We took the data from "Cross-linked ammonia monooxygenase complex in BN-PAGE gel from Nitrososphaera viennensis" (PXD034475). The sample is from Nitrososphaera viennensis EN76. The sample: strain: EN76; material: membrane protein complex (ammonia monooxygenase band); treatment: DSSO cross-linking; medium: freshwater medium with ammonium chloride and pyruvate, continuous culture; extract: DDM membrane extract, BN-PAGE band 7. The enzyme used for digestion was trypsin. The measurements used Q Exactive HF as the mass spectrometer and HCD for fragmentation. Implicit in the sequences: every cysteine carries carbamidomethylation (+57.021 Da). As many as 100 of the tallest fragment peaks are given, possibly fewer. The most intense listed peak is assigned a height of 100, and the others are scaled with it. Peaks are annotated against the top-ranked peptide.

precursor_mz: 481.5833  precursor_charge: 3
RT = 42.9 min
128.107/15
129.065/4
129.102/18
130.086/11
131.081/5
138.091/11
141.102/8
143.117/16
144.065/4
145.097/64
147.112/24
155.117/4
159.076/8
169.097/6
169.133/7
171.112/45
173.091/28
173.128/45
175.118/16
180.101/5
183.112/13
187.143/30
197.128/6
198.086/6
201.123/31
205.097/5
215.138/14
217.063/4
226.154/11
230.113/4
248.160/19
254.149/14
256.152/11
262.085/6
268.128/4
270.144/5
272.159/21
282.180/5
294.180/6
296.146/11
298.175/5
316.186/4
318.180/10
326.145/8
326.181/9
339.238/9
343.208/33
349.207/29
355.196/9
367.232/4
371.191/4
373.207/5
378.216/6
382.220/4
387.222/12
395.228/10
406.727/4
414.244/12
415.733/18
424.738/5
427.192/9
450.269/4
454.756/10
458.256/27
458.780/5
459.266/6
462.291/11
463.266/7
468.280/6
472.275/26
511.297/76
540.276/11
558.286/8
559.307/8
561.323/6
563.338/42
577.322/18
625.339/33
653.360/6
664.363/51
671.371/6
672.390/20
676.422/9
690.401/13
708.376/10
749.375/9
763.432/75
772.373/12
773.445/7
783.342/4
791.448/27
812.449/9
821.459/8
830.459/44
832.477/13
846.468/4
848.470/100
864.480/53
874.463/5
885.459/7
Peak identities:
175.118  y1 +R
343.208  y3 +PA
414.244  y4 +A
511.297  y5 +P
256.152  y5^2
625.339  y6 +N
772.373  y7 +M(ox)
885.459  y8 +L
173.091  b2 +TA
230.113  b3 +G
558.286  b7
671.371  b8 +L
326.181  y3-17
708.376  y7-64
821.459  y8-64
427.192  b6-18
540.276  b7-18
653.360  b8-18
145.097  a2
Possible identities:
1) TAGSAGLLM(ox)NPAPAR, almost certain, 99%
Modified residues: oxidation on M9 | Theoretical neutral mass: 1441.7347 Da | Bonds covered: 9 of 14 | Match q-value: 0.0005 | Source protein: Peptide/opine/nickel ABC uptake transporter, substrate-binding protein (NVIE_016160, A0A060HK31) | Position in protein: 103-117 | Organism: Nitrososphaera viennensis | Residues the ladder does not order: T1-A2, S4-L7, P13-A14